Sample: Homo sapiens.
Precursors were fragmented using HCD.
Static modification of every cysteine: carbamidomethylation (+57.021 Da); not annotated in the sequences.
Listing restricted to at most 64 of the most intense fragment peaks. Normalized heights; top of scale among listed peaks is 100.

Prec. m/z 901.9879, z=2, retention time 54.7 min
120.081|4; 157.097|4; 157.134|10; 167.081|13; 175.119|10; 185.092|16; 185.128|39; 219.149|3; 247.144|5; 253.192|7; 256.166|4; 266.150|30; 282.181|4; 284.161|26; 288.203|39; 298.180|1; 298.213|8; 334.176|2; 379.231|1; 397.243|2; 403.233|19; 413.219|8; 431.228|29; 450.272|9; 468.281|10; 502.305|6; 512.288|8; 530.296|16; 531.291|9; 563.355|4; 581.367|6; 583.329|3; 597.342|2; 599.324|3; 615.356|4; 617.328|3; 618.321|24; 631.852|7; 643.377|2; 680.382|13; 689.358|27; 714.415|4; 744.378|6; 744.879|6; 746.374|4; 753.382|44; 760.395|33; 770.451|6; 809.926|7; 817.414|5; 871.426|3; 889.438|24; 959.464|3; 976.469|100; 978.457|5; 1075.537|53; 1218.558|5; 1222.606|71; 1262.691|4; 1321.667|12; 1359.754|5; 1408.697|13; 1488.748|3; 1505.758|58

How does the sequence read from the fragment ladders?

For the precursor at m/z 901.9879 in charge state 2+, the neutral mass is 1801.961 Da.

y series, reading in from the C-terminus, initial value water plus a proton (19.018):
y1 175.119: +156.101 = R
y2 288.203: +113.084 = L/I
y3 403.233: +115.030 = D
y4 531.291: +128.058 = Q
y5 618.321: +87.030 = S
y6 689.358: +71.037 = A
y7 760.395: +71.037 = A
y8 889.438: +129.043 = E
y9 976.469: +87.031 = S
y10 1075.537: +99.068 = V
y11 1222.606: +147.069 = F
y12 1321.667: +99.061 = V
y13 1408.697: +87.030 = S
y14 1505.758: +97.061 = P
Last y ion to whole peptide (MH+): 297.21 = a stretch that the mass alone does not identify

b series read N-terminus first; origin at a proton (1.007):
b2 185.128: +184.121 = a gap, perhaps A + L/I
b3 298.213: +113.085 = L/I
b? 581.367: +283.154 = a stretch that the mass alone does not identify

These singly charged ions give only part of the sequence: [gap 184.121]LPSVFVSEAASQDLR. I and L are not distinguished.

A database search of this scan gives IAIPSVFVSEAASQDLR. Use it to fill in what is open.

- IA: calculated 184.121, observed 184.121
Its calculated mass is 1801.957 Da, and the precursor gives 1801.961.

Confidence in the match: 0.99
Fragment annotation:
m/z 120.081: imm F
m/z 157.097: internal PS-CO
m/z 157.134: a2+
m/z 167.081: internal PS-H2O
m/z 175.119: y1+
m/z 185.092: internal PS
m/z 185.128: b2+
m/z 219.149: internal VF-CO
m/z 247.144: internal VF
m/z 266.150: internal PSV-H2O
m/z 282.181: internal AIP
m/z 284.161: internal PSV
m/z 288.203: y2+
m/z 298.213: b3+
m/z 334.176: internal SVF
m/z 397.243: internal IPSV
m/z 403.233: y3+
m/z 431.228: internal PSVF
m/z 530.296: internal PSVFV
m/z 531.291: y4+
m/z 563.355: b6-H2O+
m/z 581.367: b6+
m/z 617.328: internal PSVFVS
m/z 618.321: y5+
m/z 689.358: y6+
m/z 744.378: y14-H2O++
m/z 744.879: y14-H2O++ isotope
m/z 753.382: y14++
m/z 760.395: y7+
m/z 809.926: y15++
m/z 871.426: y8-H2O+
m/z 889.438: y8+
m/z 976.469: y9+
m/z 1075.537: y10+
m/z 1222.606: y11+
m/z 1321.667: y12+
m/z 1408.697: y13+
m/z 1505.758: y14+